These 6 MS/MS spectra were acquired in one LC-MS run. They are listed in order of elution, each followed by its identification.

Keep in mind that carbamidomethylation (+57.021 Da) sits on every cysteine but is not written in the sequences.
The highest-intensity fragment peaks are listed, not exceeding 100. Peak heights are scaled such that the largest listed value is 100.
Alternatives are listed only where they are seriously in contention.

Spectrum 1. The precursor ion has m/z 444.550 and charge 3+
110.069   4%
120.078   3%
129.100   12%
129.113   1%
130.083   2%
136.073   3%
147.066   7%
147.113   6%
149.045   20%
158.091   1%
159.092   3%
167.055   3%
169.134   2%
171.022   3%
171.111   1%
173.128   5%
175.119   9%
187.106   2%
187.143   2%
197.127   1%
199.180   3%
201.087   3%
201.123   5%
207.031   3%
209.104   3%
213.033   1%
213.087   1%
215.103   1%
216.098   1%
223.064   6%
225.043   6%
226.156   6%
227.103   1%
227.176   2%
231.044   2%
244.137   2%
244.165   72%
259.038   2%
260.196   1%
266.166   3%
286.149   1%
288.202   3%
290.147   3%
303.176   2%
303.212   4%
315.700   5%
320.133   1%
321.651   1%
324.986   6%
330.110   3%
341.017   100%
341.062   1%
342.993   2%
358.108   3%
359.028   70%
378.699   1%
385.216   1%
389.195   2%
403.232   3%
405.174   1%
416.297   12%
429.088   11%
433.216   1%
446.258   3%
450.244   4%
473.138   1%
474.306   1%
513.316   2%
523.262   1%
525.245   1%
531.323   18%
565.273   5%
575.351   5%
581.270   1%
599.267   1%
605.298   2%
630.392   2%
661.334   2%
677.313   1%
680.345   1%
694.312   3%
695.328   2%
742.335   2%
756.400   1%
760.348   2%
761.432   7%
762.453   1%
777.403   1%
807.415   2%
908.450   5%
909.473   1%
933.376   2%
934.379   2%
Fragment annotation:
mz,ion
175.12,y1
303.18,y2
450.24,y3
565.27,y4
694.31,y5
807.42,y6
908.45,y7
523.26,y8²⁺
216.10,b2
525.25,b5
158.09,y1-NH3
286.15,y2-NH3
433.22,y3-NH3
110.07,immonium H
120.08,immonium F
129.11,immonium R
What it could be:
1. SQAHTLEDFQR, 0.90
Mods: none | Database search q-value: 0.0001 | Order not shown by the fragments: S1-Q2

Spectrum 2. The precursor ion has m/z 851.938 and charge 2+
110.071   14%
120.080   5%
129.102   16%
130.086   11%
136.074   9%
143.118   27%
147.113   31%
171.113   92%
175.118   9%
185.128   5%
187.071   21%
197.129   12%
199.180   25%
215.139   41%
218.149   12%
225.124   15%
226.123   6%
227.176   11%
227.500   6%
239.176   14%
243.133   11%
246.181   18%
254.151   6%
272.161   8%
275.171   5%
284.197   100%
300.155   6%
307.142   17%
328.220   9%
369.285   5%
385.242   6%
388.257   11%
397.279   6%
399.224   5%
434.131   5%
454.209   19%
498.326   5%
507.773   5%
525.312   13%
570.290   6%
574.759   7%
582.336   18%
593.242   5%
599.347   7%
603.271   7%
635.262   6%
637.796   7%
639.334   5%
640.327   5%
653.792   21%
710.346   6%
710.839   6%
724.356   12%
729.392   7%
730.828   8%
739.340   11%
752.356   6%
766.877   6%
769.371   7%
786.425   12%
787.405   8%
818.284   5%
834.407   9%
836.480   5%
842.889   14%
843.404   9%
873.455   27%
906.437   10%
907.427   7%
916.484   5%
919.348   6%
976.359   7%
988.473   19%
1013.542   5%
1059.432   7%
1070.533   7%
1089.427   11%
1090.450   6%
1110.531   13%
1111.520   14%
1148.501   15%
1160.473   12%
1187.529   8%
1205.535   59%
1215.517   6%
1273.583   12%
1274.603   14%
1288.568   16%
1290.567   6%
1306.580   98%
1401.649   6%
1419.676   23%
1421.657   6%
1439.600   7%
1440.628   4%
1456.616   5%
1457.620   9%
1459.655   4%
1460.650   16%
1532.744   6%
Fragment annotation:
mz,ion
147.11,y1
218.15,y2
388.26,y4
525.31,y5
582.34,y6
729.39,y7
786.43,y8
873.46,y9
988.47,y10
1148.50,y11
574.76,y11²⁺
1205.54,y12
603.27,y12²⁺
1306.58,y13
653.79,y13²⁺
1419.68,y14
710.35,y14²⁺
1532.74,y15
766.88,y15²⁺
171.11,b2
284.20,b3
397.28,b4
498.33,b5
129.10,y1-H2O
130.09,y1-NH3
1187.53,y12-H2O
1288.57,y13-H2O
1401.65,y14-H2O
143.12,a2
369.29,a4
843.40,precursor-NH3²⁺
185.13,internal-LA
197.13,internal-IT-H2O
199.18,internal-LI-CO
215.14,internal-IT
227.18,internal-LI
254.15,internal-ITG-H2O
272.16,internal-ITG
328.22,internal-LIT
385.24,internal-LITG
434.13,internal-TGCD
110.07,immonium H
120.08,immonium F
What it could be:
1. AVLITGCDSGFGHGLAK, 0.99
Mods: only the fixed ones | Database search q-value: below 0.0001 | Order not shown by the fragments: A1-V2, G14-L15

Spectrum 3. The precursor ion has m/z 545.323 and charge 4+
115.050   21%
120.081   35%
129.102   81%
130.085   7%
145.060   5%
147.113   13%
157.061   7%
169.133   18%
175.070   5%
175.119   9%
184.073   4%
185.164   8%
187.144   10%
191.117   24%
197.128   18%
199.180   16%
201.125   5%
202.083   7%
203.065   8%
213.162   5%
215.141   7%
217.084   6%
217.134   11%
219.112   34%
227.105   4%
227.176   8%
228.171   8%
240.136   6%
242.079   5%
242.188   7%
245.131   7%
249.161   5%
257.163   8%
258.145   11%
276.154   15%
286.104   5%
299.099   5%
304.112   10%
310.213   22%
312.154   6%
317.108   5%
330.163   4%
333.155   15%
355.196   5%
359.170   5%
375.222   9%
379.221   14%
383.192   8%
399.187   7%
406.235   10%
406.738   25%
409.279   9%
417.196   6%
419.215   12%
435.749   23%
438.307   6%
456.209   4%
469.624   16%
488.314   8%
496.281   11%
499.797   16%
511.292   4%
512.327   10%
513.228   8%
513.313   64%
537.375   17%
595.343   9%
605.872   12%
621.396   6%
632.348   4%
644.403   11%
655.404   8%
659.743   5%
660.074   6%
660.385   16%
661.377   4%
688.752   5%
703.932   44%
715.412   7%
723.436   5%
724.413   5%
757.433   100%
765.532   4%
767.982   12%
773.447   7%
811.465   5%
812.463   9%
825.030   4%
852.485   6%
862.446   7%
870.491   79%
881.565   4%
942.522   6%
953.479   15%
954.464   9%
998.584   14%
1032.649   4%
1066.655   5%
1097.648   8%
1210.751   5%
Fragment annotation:
mz,ion
147.11,y1
276.15,y2
375.22,y3
488.31,y4
644.40,y6
773.45,y7
870.49,y8
435.75,y8²⁺
998.58,y9
499.80,y9²⁺
1097.65,y10
1210.75,y11
605.87,y11²⁺
655.40,y12²⁺
703.93,y13²⁺
469.62,y13³⁺
767.98,y14²⁺
512.33,y14³⁺
621.40,y17³⁺
659.74,y18³⁺
688.75,y19³⁺
115.05,b2
202.08,b3
317.11,b4
129.10,y1-H2O
130.09,y1-NH3
258.15,y2-H2O
852.49,y8-H2O
184.07,b3-H2O
299.10,b4-H2O
513.23,b6-H2O
286.10,internal-SDT-H2O
304.11,internal-SDT
310.21,internal-PVL
312.15,internal-DTL-H2O
330.16,internal-DTL
355.20,internal-KPE
383.19,internal-PEGV
409.28,internal-PVLV
417.20,internal-SDTL
438.31,internal-IKPV
537.38,internal-PVLVK
595.34,internal-PEGVLV
660.07,y18³⁺ 13C
What it could be:
1. GGSDTLIKPVLVKPEGVLVEK, 0.99
Mods: none | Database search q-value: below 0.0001 | Order not shown by the fragments: T5-I7, G16-V17
Likely also present: FANPFPAAVR, charge 2, m/z 545.29; its peaks: y1 175.12, b2 219.11, b3 333.16, y5 513.31, y6 660.39, y7 757.43

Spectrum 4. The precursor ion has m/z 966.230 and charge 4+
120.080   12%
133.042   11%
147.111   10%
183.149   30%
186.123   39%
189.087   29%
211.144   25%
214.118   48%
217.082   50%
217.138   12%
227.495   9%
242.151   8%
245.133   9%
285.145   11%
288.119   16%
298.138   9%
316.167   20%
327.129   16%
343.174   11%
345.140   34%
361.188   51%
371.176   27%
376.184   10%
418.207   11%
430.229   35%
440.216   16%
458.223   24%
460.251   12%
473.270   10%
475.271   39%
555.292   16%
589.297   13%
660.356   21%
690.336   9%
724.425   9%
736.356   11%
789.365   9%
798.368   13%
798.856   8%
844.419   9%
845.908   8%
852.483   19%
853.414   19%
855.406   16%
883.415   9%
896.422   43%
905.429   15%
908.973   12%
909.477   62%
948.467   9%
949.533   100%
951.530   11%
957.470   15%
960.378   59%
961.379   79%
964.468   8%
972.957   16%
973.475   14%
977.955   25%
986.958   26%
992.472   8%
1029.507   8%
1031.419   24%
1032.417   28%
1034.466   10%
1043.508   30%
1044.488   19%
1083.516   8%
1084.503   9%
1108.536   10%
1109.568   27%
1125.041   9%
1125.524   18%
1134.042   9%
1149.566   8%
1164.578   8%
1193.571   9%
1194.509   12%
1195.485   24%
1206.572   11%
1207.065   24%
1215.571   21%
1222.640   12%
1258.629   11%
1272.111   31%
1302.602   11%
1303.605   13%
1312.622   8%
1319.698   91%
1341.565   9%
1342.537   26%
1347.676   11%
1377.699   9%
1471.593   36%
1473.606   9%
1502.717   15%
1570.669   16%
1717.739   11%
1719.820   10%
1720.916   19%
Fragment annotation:
mz,ion
147.11,y1
724.43,y6
852.48,y8
949.53,y9
475.27,y9²⁺
1109.57,y10
555.29,y10²⁺
1222.64,y11
1319.70,y12
660.36,y12²⁺
217.08,b2
288.12,b3
345.14,b4
458.22,b5
1083.52,b21²⁺
1134.04,b22²⁺
1215.57,b23²⁺
1272.11,b24²⁺
327.13,b4-H2O
440.22,b5-H2O
973.48,b10-H2O
1125.04,b22-H2O²⁺
1125.52,b22-NH3²⁺
1206.57,b23-H2O²⁺
1207.07,b23-NH3²⁺
189.09,a2
430.23,a5
242.15,internal-AGL
298.14,internal-PAE
371.18,internal-PLC
589.30,internal-PGAYTV
133.04,immonium C(cam)
What it could be:
1. SEAGLPAEVHIQDHGDGTHTITYIPLCPGAYTVTIK, 0.90
Mods: only the fixed ones | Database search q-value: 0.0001 | Order not shown by the fragments: S1-E2, P6-I21, G29-A30, Y31-I35

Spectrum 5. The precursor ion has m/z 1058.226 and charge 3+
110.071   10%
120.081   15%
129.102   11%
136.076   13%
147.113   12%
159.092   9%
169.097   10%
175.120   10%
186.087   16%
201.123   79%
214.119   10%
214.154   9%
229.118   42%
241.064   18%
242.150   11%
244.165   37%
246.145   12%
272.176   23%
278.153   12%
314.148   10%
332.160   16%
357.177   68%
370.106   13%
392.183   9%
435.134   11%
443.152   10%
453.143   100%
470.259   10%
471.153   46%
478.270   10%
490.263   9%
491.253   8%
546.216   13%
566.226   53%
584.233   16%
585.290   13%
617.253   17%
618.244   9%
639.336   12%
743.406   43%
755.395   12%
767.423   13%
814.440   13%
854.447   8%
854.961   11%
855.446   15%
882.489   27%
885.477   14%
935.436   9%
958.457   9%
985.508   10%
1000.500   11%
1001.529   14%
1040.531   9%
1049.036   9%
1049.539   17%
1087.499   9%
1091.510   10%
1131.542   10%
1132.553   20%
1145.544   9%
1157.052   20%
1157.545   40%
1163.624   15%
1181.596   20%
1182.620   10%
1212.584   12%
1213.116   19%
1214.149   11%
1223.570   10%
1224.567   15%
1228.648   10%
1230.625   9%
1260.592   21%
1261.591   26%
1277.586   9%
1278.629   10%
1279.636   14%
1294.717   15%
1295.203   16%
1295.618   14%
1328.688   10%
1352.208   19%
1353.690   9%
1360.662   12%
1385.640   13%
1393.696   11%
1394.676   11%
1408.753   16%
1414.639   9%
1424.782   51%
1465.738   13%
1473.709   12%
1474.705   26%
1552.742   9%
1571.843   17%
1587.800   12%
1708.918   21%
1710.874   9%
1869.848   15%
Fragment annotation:
mz,ion
147.11,y1
244.17,y2
882.49,y8
1228.65,y11
1424.78,y13
1571.84,y14
1708.92,y15
854.96,y15²⁺
1163.62,y20²⁺
1294.72,y22²⁺
1352.21,y23²⁺
1408.75,y24²⁺
229.12,b2
357.18,b3
470.26,b4
585.29,b5
129.10,y1-H2O
767.42,y7-H2O
1214.15,b21-H2O²⁺
1278.63,b22-H2O²⁺
201.12,a2
392.18,internal-LDY
491.25,internal-LDYV
639.34,internal-PGEELL
110.07,immonium H
120.08,immonium F
136.08,immonium Y
What it could be:
1. DLQLDYVDLYLIHFPVSMKPGEELLPK, 0.90
Mods: none | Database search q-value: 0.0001 | Order not shown by the fragments: D1-L2, Y6-V7, D8-I12, P15-V16, S17-K19, P20-L25

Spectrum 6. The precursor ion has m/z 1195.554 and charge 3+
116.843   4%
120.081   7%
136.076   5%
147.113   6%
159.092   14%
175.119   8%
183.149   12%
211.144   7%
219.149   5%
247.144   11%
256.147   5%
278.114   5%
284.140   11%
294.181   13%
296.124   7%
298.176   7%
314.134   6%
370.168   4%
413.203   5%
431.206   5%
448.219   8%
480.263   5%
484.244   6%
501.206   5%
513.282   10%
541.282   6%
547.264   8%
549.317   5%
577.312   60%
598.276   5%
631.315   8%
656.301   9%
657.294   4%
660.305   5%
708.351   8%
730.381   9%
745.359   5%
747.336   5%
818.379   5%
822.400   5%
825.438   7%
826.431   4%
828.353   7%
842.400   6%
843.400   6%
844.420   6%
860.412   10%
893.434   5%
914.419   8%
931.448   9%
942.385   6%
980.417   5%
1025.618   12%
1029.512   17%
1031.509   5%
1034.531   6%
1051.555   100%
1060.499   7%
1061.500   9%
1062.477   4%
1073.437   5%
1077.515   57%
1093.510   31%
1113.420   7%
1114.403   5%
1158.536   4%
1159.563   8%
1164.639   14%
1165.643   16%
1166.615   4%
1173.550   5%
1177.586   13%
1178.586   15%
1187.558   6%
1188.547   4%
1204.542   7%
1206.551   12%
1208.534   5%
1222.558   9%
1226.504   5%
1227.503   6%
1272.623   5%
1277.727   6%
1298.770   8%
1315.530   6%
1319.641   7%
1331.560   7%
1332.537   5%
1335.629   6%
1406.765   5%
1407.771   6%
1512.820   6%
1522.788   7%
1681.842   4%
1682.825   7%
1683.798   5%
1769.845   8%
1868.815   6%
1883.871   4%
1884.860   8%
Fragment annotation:
mz,ion
147.11,y1
294.18,y2
480.26,y3
577.31,y4
708.35,y5
822.40,y6
893.43,y7
1077.52,y9
1206.55,y10
1319.64,y11
1204.54,y21²⁺
448.22,b4
660.31,b6
860.41,b8
931.45,b9
1177.59,b11
1188.55,y10-H2O
842.40,b8-H2O
914.42,b9-NH3
1060.50,b10-H2O
1061.50,b10-NH3
1159.56,b11-H2O
296.12,internal-PDT-H2O
298.18,internal-PIS
314.13,internal-PDT
413.20,internal-PDTV
431.21,internal-PWF
120.08,immonium F
136.08,immonium Y
159.09,immonium W
843.40,b8-H2O 13C
1178.59,b11 13C
What it could be:
1. IGYNPDTVAFVPISGWNGDDM[+15.9949]LEPSANMPWFK, 0.90
Mods: oxidation on M21 | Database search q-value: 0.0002 | Order not shown by the fragments: I1-N4, P5-D6, T7-V8, F10-V11, P12-M21, P24-S25

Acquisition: Biological source: Bos taurus. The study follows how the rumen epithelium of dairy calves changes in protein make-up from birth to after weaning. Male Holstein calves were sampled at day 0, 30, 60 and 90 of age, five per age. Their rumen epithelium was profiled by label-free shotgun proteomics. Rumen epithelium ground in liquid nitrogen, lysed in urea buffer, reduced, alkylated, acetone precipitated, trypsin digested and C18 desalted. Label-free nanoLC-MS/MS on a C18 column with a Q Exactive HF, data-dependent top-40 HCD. Digestion protease: trypsin. Setup: Q Exactive HF, HCD.